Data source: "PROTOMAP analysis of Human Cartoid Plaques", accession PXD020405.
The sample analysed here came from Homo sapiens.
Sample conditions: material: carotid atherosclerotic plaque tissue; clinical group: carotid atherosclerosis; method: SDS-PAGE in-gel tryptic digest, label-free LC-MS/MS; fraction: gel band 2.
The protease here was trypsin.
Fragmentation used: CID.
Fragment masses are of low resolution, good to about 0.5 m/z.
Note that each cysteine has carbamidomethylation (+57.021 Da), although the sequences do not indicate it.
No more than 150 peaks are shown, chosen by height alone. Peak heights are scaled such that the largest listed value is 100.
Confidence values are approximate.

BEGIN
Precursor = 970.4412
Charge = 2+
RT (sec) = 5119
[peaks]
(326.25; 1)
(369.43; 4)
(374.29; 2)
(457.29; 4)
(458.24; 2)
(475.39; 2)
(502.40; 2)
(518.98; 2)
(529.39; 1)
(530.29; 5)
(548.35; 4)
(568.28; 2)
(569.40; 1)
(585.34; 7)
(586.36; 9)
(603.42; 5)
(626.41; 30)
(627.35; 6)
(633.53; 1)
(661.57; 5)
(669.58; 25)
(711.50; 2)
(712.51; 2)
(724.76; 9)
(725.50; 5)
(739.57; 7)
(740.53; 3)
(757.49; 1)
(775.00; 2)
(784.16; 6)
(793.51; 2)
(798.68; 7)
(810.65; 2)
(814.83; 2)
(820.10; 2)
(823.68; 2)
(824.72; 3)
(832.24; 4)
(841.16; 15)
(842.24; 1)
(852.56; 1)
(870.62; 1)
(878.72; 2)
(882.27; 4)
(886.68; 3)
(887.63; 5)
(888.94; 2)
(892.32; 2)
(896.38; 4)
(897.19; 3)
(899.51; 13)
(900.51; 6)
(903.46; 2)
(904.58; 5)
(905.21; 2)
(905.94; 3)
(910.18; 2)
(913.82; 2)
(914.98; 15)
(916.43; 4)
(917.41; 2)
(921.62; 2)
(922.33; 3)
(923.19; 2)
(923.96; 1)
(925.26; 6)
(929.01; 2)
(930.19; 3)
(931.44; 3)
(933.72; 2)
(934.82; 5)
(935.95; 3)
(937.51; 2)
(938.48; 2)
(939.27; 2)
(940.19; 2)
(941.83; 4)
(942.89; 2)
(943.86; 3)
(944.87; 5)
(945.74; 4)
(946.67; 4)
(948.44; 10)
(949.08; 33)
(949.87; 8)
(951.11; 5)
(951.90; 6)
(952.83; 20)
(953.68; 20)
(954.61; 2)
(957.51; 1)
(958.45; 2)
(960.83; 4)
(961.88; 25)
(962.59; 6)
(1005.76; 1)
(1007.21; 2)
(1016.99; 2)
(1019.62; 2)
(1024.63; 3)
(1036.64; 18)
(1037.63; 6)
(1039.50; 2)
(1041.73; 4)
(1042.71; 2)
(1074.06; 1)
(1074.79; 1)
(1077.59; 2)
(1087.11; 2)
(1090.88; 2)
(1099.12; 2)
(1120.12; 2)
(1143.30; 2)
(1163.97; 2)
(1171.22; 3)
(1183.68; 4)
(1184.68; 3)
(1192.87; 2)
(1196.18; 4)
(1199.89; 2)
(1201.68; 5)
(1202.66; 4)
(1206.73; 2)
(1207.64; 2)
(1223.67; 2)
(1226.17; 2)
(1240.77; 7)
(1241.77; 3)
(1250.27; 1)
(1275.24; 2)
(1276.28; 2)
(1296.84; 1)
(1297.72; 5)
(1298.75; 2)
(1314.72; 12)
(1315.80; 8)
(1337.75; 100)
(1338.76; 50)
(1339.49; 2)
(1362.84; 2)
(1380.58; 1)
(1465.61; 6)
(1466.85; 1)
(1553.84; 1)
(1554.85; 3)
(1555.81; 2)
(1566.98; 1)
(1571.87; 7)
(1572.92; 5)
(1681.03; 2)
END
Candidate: CVNTQPGFHCLPCPPR
Match probability: 99%
Precursor error: +1.4 ppm
Protein match: Thrombospondin-2 (THBS2, P35442)
Position in protein: 610-625
Observed mass: 1938.868 Da
Residues whose order the peaks leave open: C1-V2, T4-Q5, G7-F8, P12-C13, P14-R16
Peaks accounted for: y3 369.43 | b3 374.29 | b4-H2O 457.29 | b5-H2O 585.34 | b5-NH3 586.36 | b5 603.42 | y5 626.41 | y5 iso1 627.35 | y11++ 669.58 | y6 739.57 | y14++ 841.16 | y7 899.51 | y7 iso1 900.51 | b8 904.58 | precursor-H2O++ 961.88 | b9-NH3 1024.63 | y8 1036.64 | y8 iso1 1037.63 | b9 1041.73 | b9 iso1 1042.71 | b10 1201.68 | b10 iso1 1202.66 | y10-NH3 1223.67 | y10 1240.77 | y10 iso1 1241.77 | b11-NH3 1297.72 | b11-NH3 iso1 1298.75 | b11 1314.72 | b11 iso1 1315.80 | y11 1337.75 | y11 iso1 1338.76 | b13-NH3 1554.85 | b13-NH3 iso1 1555.81 | b13 1571.87 | b13 iso1 1572.92 | y14 1681.03